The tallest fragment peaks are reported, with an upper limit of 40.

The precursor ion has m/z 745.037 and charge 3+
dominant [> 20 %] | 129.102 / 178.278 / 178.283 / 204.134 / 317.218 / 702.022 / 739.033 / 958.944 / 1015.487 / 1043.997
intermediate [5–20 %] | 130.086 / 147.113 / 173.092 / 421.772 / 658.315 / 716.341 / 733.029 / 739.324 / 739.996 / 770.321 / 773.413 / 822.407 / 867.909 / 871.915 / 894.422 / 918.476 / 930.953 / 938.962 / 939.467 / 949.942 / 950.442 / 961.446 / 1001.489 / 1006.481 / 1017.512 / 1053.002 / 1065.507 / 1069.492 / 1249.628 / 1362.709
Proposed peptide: EAGVSEDTRVRDLTEEELGK, 90%
Mods: none; Chemical formula: C91H153N27O38; Calculated monoisotopic mass: 2232.0870 Da; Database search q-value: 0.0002; Protein's organism: Bacillus subtilis; Observed mass: 2232.089 Da
Interpreted peaks: y1-H2O+ 129.102, y1-NH3+ 130.086, y1+ 147.113, a2+ 173.092, y2+ 204.134, y3+ 317.218, b12++ 658.315, y19+++ 702.022, p-H2O+++ 739.033, y13++ 773.413, y14-NH3++ 822.407, b16++ 894.422, y8+ 918.476, y16++ 938.962, y16++ isotope 939.467, b17-H2O++ 949.942, b17-H2O++ isotope 950.442, b17++ 958.944, b18-H2O++ 1006.481, b18++ 1015.487, b19++ 1043.997

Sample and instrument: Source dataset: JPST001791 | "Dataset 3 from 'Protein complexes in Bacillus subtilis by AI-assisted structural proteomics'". Species: Bacillus subtilis subsp. subtilis str. 168. Sample details: strain: 168; material: cells, soluble proteome; treatment: in-cell crosslinking with DSSO; extract: crosslinked peptides enriched by cation exchange and size exclusion chromatography. The peptides come from proteins digested with trypsin. Data acquired on Orbitrap Fusion Lumos.